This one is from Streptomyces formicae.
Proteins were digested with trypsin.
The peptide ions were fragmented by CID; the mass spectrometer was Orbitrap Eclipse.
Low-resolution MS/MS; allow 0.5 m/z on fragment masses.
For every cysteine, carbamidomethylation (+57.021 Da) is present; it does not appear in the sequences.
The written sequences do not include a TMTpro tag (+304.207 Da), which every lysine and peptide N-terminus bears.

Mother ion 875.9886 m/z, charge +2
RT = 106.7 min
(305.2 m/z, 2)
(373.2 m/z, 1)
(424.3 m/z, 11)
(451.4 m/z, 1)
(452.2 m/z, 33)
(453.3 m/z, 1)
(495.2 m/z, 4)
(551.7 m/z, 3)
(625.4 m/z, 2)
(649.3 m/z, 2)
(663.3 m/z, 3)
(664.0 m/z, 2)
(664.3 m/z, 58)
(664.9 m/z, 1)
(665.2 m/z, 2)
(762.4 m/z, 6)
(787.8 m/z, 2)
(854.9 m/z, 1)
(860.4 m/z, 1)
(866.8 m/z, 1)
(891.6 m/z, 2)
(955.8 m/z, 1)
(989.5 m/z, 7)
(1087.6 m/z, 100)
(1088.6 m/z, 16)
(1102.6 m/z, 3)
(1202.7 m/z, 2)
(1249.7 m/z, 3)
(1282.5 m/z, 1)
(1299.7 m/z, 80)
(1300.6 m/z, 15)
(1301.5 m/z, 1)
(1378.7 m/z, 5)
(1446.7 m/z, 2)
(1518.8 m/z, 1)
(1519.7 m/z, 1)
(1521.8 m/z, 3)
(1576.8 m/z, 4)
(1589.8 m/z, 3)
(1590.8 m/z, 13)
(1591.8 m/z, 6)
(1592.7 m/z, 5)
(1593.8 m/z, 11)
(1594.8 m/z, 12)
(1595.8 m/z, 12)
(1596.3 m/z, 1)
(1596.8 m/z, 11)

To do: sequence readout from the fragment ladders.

Taking the precursor at m/z 875.9886 with its charge of 2+, we get a neutral mass of 1749.963 Da.

The y series is read from the C-terminus and starts from water plus a proton (19.018):
y 373.2: +354.2 = an unread stretch
y 649.3: +276.1 = tentatively E + F, or E + M(+15.99), or L/I + Y, order unknown
y 762.4: +113.1 = L/I
y 1087.6: +325.2 = an unread stretch
y 1299.7: +212.1 = tentatively D + P, or L/I + V, order unknown
Difference between MH+ and the last y ion: 451.3 = F with the terminal +304.21

b series, reading in from the N-terminus, initial value a proton (1.007):
b1 452.2: +451.2 = F with the terminal +304.21
b3 664.3: +212.1 = tentatively D + P, or L/I + V, order unknown
b5 860.4: +196.1 = tentatively P + V, order unknown
b6 989.5: +129.1 = E
b7 1102.6: +113.1 = L/I
b8 1249.7: +147.1 = F
b9 1378.7: +129.0 = E
b11 1576.8: +198.1 = tentatively P + T, or V + V, order unknown
MH+ - H2O - last b ion: 156.2 = R

Partial sequence: F(212.1 Da)(196.1 Da)ELFE(198.1 Da)R. Mass does not tell L from I, so L stands for either.

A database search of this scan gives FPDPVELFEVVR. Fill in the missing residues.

212.1 Da is PD, whose residues add up to 212.080.
196.1 Da is PV, whose residues add up to 196.121.
198.1 Da is VV, whose residues add up to 198.137.
Calculated mass 1749.963 Da; observed 1749.963 Da.

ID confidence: firm
Peak assignments: 373.2 = y3, 424.3 = a1, 452.2 = b1, 453.3 = b1 13C, 649.3 = y5, 664.3 = b3, 762.4 = y6, 860.4 = b5, 989.5 = b6, 1087.6 = y9, 1088.6 = y9 13C, 1102.6 = b7, 1249.7 = b8, 1299.7 = y11, 1300.6 = y11 13C, 1378.7 = b9, 1576.8 = b11